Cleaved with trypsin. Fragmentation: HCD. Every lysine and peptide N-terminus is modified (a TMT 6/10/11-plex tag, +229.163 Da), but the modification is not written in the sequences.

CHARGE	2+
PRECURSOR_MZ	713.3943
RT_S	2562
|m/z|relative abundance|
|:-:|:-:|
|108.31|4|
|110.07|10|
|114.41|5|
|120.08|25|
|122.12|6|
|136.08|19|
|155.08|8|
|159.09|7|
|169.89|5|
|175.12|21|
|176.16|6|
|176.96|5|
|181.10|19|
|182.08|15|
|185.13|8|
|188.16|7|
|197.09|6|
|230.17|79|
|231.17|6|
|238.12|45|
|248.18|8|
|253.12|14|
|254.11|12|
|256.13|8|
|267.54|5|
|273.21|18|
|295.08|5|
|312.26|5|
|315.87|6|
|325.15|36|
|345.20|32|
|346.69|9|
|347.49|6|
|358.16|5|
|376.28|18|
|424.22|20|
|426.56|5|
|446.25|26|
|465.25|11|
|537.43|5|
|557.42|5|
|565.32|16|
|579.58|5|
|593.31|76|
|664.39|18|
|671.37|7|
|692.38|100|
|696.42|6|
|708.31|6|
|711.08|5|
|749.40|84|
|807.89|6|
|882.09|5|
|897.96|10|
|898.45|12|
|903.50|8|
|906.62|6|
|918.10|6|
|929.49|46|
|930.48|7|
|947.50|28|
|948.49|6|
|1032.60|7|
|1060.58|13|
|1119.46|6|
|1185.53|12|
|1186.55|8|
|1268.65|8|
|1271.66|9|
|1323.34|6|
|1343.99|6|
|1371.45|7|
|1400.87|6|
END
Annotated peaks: 182.08: y1; 253.12: y2; 345.20: b1; 446.25: b2; 593.31: b3; 692.38: b4; 749.40: b5; 947.50: b7; 1060.58: b8; 929.49: b7-H2O; 565.32: a3; 664.39: a4; 1032.60: a8; 155.08: int(GP); 185.13: int(IA); 238.12: int(GPT-H2O); 256.13: int(GPT); 120.08: imm. F; 136.08: imm. Y; 230.17: tag ion
Match: DTFVGPTLIAY
Reliability: 0.90
Could also be: none in contention
Elemental formula: C65[13C]4H105N12[15N]O19
Calculated mass: 1424.7754 Da
Error: -1.0 ppm
Intensity explained: 60%
Backbone bonds with an ion: 9 of 10
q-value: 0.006
Precursor neutral mass: 1424.774 Da